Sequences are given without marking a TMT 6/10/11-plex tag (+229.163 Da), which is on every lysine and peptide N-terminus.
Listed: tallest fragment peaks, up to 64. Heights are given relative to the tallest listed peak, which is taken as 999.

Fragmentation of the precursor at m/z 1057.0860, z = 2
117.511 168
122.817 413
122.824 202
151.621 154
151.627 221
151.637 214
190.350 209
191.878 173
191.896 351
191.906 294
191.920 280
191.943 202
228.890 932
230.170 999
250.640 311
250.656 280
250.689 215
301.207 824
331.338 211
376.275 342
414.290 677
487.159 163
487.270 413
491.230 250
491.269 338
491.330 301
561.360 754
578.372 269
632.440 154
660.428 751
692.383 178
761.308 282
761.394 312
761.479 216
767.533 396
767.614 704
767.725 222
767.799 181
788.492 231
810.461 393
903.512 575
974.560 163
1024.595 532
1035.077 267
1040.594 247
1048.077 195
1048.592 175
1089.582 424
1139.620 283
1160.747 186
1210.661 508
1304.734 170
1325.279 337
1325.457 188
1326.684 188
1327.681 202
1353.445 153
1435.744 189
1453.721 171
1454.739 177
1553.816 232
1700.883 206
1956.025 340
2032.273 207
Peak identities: 376.275 is y_1, 578.372 is y_3, 810.461 is y_5, 1024.595 is y_7, 1139.620 is y_8, 1210.661 is y_9, 1453.721 is y_11, 301.207 is b_1, 414.290 is b_2, 561.360 is b_3, 660.428 is b_4, 788.492 is b_5, 903.512 is b_6, 974.560 is b_7, 1089.582 is b_8, 692.383 is y_4-NH3, 1435.744 is y_11-H2O, 1048.077 is p-H2O++, 230.170 is intact tag
Interpretation: AIFVQDAN(deam)TLTMTTK (0.99)
Chemical formula: C88[13C]8H159N19[15N]2O29S
Calculated monoisotopic mass: 2112.1542 Da
Precursor mass error: +1.5 ppm
Share of listed intensity explained: 41%
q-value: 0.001
Measured neutral mass: 2112.157 Da

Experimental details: Sampled organism(s): Lacticaseibacillus rhamnosus. The sample: strain: BS-Pro-8 (KCTC 15876BP); material: bacterial vesicles (extracellular vesicles and cell-derived vesicles, pooled); method: TMT 6-plex, nano-LC C18, Orbitrap Exploris 480; tmt channels: extracellular vesicles and cell-derived vesicles. Protease: trypsin. The experiment used HCD for fragmentation.